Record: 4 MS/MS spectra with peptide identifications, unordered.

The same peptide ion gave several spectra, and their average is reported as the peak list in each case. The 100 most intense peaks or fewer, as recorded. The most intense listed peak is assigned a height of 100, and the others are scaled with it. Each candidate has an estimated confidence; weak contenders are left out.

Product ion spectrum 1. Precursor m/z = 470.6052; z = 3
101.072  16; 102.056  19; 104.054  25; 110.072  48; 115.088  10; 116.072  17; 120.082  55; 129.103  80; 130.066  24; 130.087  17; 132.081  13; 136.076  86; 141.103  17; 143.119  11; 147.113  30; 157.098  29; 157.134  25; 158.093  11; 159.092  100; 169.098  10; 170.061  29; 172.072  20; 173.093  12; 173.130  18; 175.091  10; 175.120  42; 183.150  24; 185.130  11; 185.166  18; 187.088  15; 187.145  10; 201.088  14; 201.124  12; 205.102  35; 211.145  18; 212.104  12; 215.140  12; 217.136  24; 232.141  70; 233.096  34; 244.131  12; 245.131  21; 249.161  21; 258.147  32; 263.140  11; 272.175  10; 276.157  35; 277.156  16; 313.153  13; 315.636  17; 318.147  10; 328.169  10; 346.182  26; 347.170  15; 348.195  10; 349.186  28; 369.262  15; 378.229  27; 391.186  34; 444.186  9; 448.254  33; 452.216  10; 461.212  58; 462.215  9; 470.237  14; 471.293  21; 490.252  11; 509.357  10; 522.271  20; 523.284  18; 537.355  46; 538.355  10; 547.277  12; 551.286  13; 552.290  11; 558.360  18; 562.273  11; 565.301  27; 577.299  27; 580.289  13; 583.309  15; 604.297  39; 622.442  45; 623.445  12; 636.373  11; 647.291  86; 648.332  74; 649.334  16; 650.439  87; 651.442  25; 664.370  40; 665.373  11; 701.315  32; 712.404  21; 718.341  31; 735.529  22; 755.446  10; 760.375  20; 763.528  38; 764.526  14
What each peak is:
175.120: y1 +R
232.141: y2 +G
347.170: y3 +D
461.212: y4 +N
647.291: y5 +W
760.375: y6 +L
369.262: b3 +VLR
537.355: b5 +PA
650.439: b6 +I
763.528: b7 +L
158.093: y1-NH3
444.186: y4-NH3
315.636: y5-NH3++
185.166: a2
509.357: a5
622.442: a6
735.529: a7
159.092: imm(W)
462.215: y4 M+1
538.355: b5 M+1
623.445: a6 M+1
651.442: b6 M+1
764.526: b7 M+1
Leading candidate: VLRPAILWNDGR
Confidence: very high, 99%
Alternatives: none in contention
Modifications: none
Share of listed intensity explained: 31%
Protein match: Xylulose kinase (xylB, P09099)
Order not fixed by the main ion series: V1-R3, P4-A5

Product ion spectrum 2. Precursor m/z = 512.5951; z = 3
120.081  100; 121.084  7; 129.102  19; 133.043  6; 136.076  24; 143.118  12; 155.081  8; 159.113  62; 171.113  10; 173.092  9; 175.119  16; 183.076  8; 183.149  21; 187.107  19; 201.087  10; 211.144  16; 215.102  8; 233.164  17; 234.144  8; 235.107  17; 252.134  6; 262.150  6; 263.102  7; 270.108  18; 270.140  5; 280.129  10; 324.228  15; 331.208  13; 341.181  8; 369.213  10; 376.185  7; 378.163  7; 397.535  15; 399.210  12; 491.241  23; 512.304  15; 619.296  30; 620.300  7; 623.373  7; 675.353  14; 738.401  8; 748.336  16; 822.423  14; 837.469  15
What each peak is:
175.119: y1 +R
331.208: y3 +GV
491.241: y4 +C(cam)
619.296: y6 +GA
748.336: y7 +E
171.113: b2 +VA
143.118: a2
324.228: internal PIL
133.043: imm(C(cam))
136.076: imm(Y)
620.300: y6 M+1
Leading candidate: VAPILYMEGAC(cam)GVR
Confidence: high, 90%
Alternatives: none in contention
Modifications: carbamidomethylation on C11
Share of listed intensity explained: 25%
Protein match: Anaerobic ribonucleoside-triphosphate reductase (nrdD, P28903)
Order not fixed by the main ion series: V1-A2, P3-M7, G9-A10, G12-V13

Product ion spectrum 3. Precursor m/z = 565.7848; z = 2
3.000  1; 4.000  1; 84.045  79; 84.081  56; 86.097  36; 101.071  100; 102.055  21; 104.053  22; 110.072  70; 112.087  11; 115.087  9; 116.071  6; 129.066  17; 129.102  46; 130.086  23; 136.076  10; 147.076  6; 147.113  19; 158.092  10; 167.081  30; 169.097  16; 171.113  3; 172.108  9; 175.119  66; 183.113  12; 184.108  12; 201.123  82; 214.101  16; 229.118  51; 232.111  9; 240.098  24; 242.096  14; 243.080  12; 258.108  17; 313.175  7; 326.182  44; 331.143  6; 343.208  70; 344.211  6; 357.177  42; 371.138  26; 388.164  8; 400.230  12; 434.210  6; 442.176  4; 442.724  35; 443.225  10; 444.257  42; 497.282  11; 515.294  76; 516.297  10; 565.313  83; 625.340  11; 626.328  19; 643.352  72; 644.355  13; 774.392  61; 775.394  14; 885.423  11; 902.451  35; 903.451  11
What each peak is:
175.119: y1 +R
343.208: y3 +PA
444.257: y4 +T
515.294: y5 +A
643.352: y6 +Q
774.392: y7 +M
902.451: y8 +Q
229.118: b2 +VE
357.177: b3 +Q
158.092: y1-NH3
326.182: y3-NH3
497.282: y5-H2O
625.340: y6-H2O
626.328: y6-NH3
313.175: y6-H2O++
442.724: y8-H2O++
201.123: a2
169.097: internal PA
240.098: internal EQ-H2O
258.108: internal EQ
331.143: internal MQA
388.164: internal QMQ
84.045: imm(E-H2O)
101.071: imm(Q)
102.055: imm(E)
104.053: imm(M)
112.087: imm(R-NH3)
344.211: y3 M+1
443.225: y8-H2O++ M+1
516.297: y5 M+1
644.355: y6 M+1
775.394: y7 M+1
903.451: y8 M+1
Leading candidate: VEQMQATPAR
Confidence: very high, 99%
Alternatives: none in contention
Modifications: none
Share of listed intensity explained: 66%
Protein match: Putative oxidoreductase AegA (aegA, P37127)
Order not fixed by the main ion series: V1-E2, P8-A9

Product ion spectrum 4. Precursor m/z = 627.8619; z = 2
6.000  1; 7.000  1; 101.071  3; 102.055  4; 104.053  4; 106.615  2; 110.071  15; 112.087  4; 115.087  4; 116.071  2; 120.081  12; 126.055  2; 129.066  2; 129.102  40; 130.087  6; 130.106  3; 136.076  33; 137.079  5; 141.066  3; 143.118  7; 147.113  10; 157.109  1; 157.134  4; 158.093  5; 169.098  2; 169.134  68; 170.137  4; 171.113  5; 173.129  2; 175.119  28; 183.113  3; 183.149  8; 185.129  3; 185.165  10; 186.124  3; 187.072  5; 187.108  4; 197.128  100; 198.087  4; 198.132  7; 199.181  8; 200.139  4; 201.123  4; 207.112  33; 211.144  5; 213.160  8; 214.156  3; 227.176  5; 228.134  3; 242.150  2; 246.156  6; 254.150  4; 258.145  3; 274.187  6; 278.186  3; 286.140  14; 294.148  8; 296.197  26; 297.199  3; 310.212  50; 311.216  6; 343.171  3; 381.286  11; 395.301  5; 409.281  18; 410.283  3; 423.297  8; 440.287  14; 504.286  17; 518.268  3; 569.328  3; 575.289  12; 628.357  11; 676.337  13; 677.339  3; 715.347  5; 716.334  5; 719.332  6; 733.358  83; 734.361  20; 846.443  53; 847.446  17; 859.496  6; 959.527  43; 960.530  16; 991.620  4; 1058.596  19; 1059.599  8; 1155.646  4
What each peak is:
175.119: y1 +R
246.156: y2 +A
518.268: y5 +GTN
575.289: y6 +G
676.337: y7 +T
733.358: y8 +G
846.443: y9 +I
959.527: y10 +L
1058.596: y11 +V
1155.646: y12 +P
197.128: b2 +VP
296.197: b3 +V
409.281: b4 +L
157.109: y1-H2O
158.093: y1-NH3
343.171: y3-NH3
715.347: y8-H2O
716.334: y8-NH3
569.328: y12-H2O++
278.186: b3-H2O
169.134: a2
381.286: a4
143.118: internal IG-CO
171.113: internal IG
185.165: internal VL-CO
199.181: internal LI-CO
213.160: internal VL
227.176: internal LI
310.212: internal PVL
423.297: internal PVLI
112.087: imm(R-NH3)
170.137: a2 M+1
198.132: b2 M+1
297.199: b3 M+1
311.216: internal PVL M+1
410.283: b4 M+1
677.339: y7 M+1
734.361: y8 M+1
847.446: y9 M+1
960.530: y10 M+1
1059.599: y11 M+1
Leading candidate: VPVLIGTGGTNAR
Confidence: very high, 99%
Alternatives: none in contention
Modifications: none
Share of listed intensity explained: 67%
Protein match: Putative 2-dehydro-3-deoxy-D-gluconate aldolase YagE (yagE, P75682)
Order not fixed by the main ion series: G9-N11

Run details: Organism(s): Escherichia coli. Fragmentation | HCD.